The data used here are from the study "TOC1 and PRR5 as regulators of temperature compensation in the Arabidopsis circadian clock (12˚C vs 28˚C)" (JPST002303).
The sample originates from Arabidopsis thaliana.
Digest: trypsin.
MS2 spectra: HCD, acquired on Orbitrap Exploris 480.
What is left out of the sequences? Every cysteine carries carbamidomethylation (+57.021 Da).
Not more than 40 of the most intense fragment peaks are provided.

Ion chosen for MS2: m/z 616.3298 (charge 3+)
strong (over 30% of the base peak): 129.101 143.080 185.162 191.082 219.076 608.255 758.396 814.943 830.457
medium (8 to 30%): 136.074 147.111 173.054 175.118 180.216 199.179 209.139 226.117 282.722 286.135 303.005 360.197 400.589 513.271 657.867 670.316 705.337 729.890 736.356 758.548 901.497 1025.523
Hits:
1. SMIGGSLGDKAGEDLKLR: highly likely
Formula: C77H135N23O27S
Theoretical neutral mass: 1845.9618 Da
Mass error: +3.1 ppm
Share of listed intensity explained: 47%
Backbone bonds with an ion: 7 of 17
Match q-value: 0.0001
Peak identities: 173.054 int GD | 175.118 y(1) | 191.082 a(2) | 219.076 b(2) | 286.135 int LGD | 657.867 y(12)^2 | 729.890 y(14)^2 | 758.396 y(15)^2 | 814.943 y(16)^2 | 830.457 y(7) | 901.497 y(8)